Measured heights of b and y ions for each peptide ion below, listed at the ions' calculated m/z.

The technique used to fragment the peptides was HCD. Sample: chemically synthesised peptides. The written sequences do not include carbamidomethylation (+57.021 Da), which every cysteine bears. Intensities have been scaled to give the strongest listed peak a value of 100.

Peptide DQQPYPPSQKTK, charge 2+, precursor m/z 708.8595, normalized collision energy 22
> m=244.093;h=29 <b(2)>
> m=372.151;h=57 <b(3)>
> m=587.317;h=14 <y(10)^2>
> m=651.346;h=43 <y(11)^2>
> m=785.452;h=57 <y(7)>
> m=1045.568;h=100 <y(9)>

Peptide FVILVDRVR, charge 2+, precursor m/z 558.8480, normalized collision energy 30
> m=175.119;h=83 <y(1)>
> m=247.144;h=100 <b(2)>
> m=274.187;h=17 <y(2)>
> m=360.228;h=50 <b(3)>
> m=379.238;h=16 <y(6)^2>
> m=430.288;h=98 <y(3)>
> m=435.780;h=56 <y(7)^2>
> m=473.312;h=23 <b(4)>
> m=485.314;h=18 <y(8)^2>
> m=545.315;h=28 <y(4)>
> m=644.384;h=23 <y(5)>
> m=687.408;h=23 <b(6)>
> m=757.468;h=32 <y(6)>
> m=843.509;h=15 <b(7)>
> m=870.552;h=30 <y(7)>
> m=942.577;h=25 <b(8)>

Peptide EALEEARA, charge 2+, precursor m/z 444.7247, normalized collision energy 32
> m=201.087;h=19 <b(2)>
> m=246.156;h=10 <y(2)>
> m=314.171;h=2 <b(3)>
> m=317.193;h=43 <y(3)>
> m=344.685;h=2 <y(6)^2>
> m=446.236;h=69 <y(4)>
> m=575.278;h=100 <y(5)>
> m=688.362;h=49 <y(6)>
> m=759.400;h=9 <y(7)>

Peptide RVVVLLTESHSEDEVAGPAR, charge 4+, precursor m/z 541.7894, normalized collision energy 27
> m=172.108;h=8 <y(3)^2>
> m=175.119;h=2 <y(1)>
> m=200.619;h=3 <y(4)^2>
> m=236.137;h=6 <y(5)^2>
> m=246.156;h=1 <y(2)>
> m=284.202;h=2 <b(5)^2>
> m=285.672;h=2 <y(6)^2>
> m=343.209;h=12 <y(3)>
> m=355.245;h=1 <b(3)>
> m=391.268;h=1 <b(7)^2>
> m=400.230;h=37 <y(4)>
> m=454.314;h=7 <b(4)>
> m=471.267;h=58 <y(5)>
> m=489.260;h=2 <b(13)^3>
> m=567.398;h=13 <b(5)>
> m=570.336;h=4 <y(6)>
> m=611.351;h=2 <b(11)^2>
> m=627.789;h=2 <y(12)^2>
> m=675.872;h=4 <b(12)^2>
> m=680.482;h=5 <b(6)>
> m=692.310;h=3 <y(13)^2>
> m=699.378;h=1 <y(7)>
> m=733.386;h=18 <b(13)^2>
> m=742.834;h=10 <y(14)^2>
> m=797.907;h=100 <b(14)^2>
> m=847.441;h=23 <b(15)^2>
> m=882.960;h=2 <b(16)^2>

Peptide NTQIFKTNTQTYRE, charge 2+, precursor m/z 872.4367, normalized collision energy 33
> m=216.098;h=28 <b(2)>
> m=304.162;h=7 <y(2)>
> m=344.156;h=85 <b(3)>
> m=457.241;h=36 <b(4)>
> m=467.225;h=8 <y(3)>
> m=568.273;h=13 <y(4)>
> m=570.786;h=11 <y(9)^2>
> m=604.309;h=5 <b(5)>
> m=644.320;h=13 <y(10)^2>
> m=696.331;h=9 <y(5)>
> m=700.862;h=7 <y(11)^2>
> m=764.891;h=10 <y(12)^2>
> m=797.379;h=14 <y(6)>
> m=798.910;h=6 <b(13)^2>
> m=815.415;h=11 <y(13)^2>
> m=833.452;h=5 <b(7)>
> m=911.422;h=31 <y(7)>
> m=947.495;h=1 <b(8)>
> m=1012.469;h=90 <y(8)>
> m=1140.564;h=63 <y(9)>
> m=1287.633;h=100 <y(10)>
> m=1400.717;h=35 <y(11)>
> m=1528.775;h=8 <y(12)>

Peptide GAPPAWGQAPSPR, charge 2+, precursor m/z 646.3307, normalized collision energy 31
> m=226.119;h=1 <b(3)>
> m=456.257;h=3 <y(4)>
> m=527.294;h=2 <y(5)>
> m=533.775;h=13 <y(10)^2>
> m=580.288;h=1 <b(6)>
> m=582.301;h=100 <y(11)^2>
> m=655.352;h=1 <y(6)>
> m=712.374;h=9 <y(7)>
> m=898.453;h=7 <y(8)>
> m=969.490;h=5 <y(9)>
> m=1066.543;h=14 <y(10)>

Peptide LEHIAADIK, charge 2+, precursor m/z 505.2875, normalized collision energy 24
> m=147.113;h=15 <y(1)>
> m=243.134;h=10 <b(2)>
> m=260.197;h=95 <y(2)>
> m=375.224;h=2 <y(3)>
> m=380.193;h=29 <b(3)>
> m=384.224;h=100 <y(7)^2>
> m=446.261;h=4 <y(4)>
> m=448.745;h=15 <y(8)^2>
> m=493.277;h=16 <b(4)>
> m=517.298;h=22 <y(5)>
> m=564.314;h=7 <b(5)>
> m=630.382;h=21 <y(6)>
> m=635.351;h=4 <b(6)>
> m=750.378;h=60 <b(7)>
> m=767.441;h=18 <y(7)>
> m=863.462;h=6 <b(8)>
> m=896.484;h=2 <y(8)>

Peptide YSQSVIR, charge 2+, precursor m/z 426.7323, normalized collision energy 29
> m=175.119;h=18 <y(1)>
> m=251.103;h=17 <b(2)>
> m=288.203;h=12 <y(2)>
> m=387.271;h=10 <y(3)>
> m=474.303;h=61 <y(4)>
> m=602.362;h=71 <y(5)>
> m=689.394;h=100 <y(6)>

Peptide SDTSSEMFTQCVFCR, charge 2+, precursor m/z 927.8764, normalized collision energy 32
> m=175.119;h=24 <y(1)>
> m=203.066;h=8 <b(2)>
> m=304.114;h=18 <b(3)>
> m=335.150;h=20 <y(2)>
> m=482.218;h=43 <y(3)>
> m=581.286;h=8 <y(4)>
> m=607.221;h=6 <b(6)>
> m=738.261;h=6 <b(7)>
> m=741.317;h=41 <y(5)>
> m=869.376;h=39 <y(6)>
> m=970.423;h=100 <y(7)>
> m=1117.492;h=88 <y(8)>
> m=1248.532;h=64 <y(9)>
> m=1377.575;h=19 <y(10)>

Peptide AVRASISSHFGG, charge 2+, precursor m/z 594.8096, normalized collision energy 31
> m=171.113;h=2 <b(2)>
> m=280.129;h=15 <y(3)>
> m=327.214;h=3 <b(3)>
> m=417.188;h=9 <y(4)>
> m=455.249;h=100 <b(9)^2>
> m=485.283;h=1 <b(5)>
> m=504.220;h=4 <y(5)>
> m=528.783;h=42 <b(10)^2>
> m=557.294;h=21 <b(11)^2>
> m=591.252;h=3 <y(6)>
> m=598.367;h=6 <b(6)>
> m=685.399;h=9 <b(7)>
> m=772.431;h=56 <b(8)>
> m=862.405;h=3 <y(9)>
> m=909.490;h=26 <b(9)>